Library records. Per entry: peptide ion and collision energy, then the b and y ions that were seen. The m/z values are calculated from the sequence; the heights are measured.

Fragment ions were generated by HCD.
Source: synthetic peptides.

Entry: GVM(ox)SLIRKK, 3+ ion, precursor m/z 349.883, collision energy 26
    ion 446.276: 100 <y7^2>
    ion 372.758: 21 <y6^2>
    ion 157.097: 18 <b2>
    ion 544.393: 17 <y4>
    ion 657.477: 12 <y5>
    ion 744.509: 11 <y6>
    ion 431.309: 8 <y3>
    ion 147.113: 7 <y1>
    ion 329.242: 3 <y5^2>
    ion 304.133: 2 <b3>
    ion 275.208: 2 <y2>
    ion 495.810: 1 <y8^2>

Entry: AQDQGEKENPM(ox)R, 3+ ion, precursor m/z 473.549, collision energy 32
    ion 610.272: 100 <y10^2>
    ion 200.103: 56 <b2>
    ion 488.729: 38 <y8^2>
    ion 552.759: 33 <y9^2>
    ion 395.697: 30 <y6^2>
    ion 419.207: 30 <y3>
    ion 662.293: 28 <y5>
    ion 175.119: 28 <y1>
    ion 533.250: 14 <y4>
    ion 315.130: 9 <b3>
    ion 210.107: 8 <y3^2>

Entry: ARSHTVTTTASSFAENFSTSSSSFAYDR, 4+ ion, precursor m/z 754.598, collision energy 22
    ion 831.382: 100 <b24^3>
    ion 831.398: 100 <b16^2>
    ion 774.376: 82 <b15^2>
    ion 845.379: 80 <y7>
    ion 603.624: 74 <b17^3>
    ion 709.855: 74 <b14^2>
    ion 932.411: 72 <y8>
    ion 758.347: 66 <y6>
    ion 671.315: 63 <y5>
    ion 1019.443: 57 <y9>
    ion 1120.491: 49 <y10>
    ion 674.336: 46 <b13^2>
    ion 513.770: 46 <b10^2>
    ion 904.932: 45 <b17^2>
    ion 1207.523: 44 <y11>
    ion 453.209: 44 <y3>
    ion 524.246: 43 <y4>
    ion 557.286: 35 <b11^2>
    ion 600.802: 33 <b12^2>
    ion 175.119: 28 <y1>
    ion 632.634: 23 <b18^3>
    ion 290.146: 23 <y2>
    ion 478.251: 22 <b9^2>
    ion 473.572: 21 <b14^3>
    ion 516.586: 20 <b15^3>
    ion 652.353: 20 <b6>
    ion 753.400: 19 <b7>
    ion 948.448: 18 <b18^2>
    ion 326.680: 17 <b6^2>

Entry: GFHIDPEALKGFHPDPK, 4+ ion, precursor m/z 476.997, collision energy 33
    ion 244.166: 100 <y2>
    ion 342.156: 30 <b3>
    ion 570.267: 23 <b5>
    ion 147.113: 18 <y1>
    ion 554.607: 12 <b15^3>
    ion 456.245: 7 <y4>
    ion 867.400: 6 <b8>
    ion 796.362: 6 <b7>
    ion 455.240: 6 <b4>
    ion 797.394: 6 <y7>
    ion 725.367: 4 <b13^2>
    ion 334.164: 3 <b6^2>
    ion 667.320: 3 <b6>
    ion 725.870: 3 <y13^2>
    ion 228.626: 2 <y4^2>
    ion 398.685: 2 <b7^2>
    ion 980.484: 2 <b9>
    ion 463.248: 2 <y8^2>
    ion 668.356: 2 <y12^2>
    ion 554.793: 1 <b10^2>
    ion 205.097: 1 <b2>
    ion 593.304: 1 <y5>
    ion 285.637: 1 <b5^2>
    ion 656.838: 1 <b12^2>
    ion 925.489: 1 <y8>
    ion 484.249: 1 <y13^3>
    ion 1108.579: 1 <b10>
    ion 359.193: 1 <y3>
    ion 445.907: 1 <y12^3>
    ion 438.228: 1 <b12^3>
    ion 567.630: 1 <y15^3>
    ion 740.373: 1 <y6>
    ion 519.790: 1 <y9^2>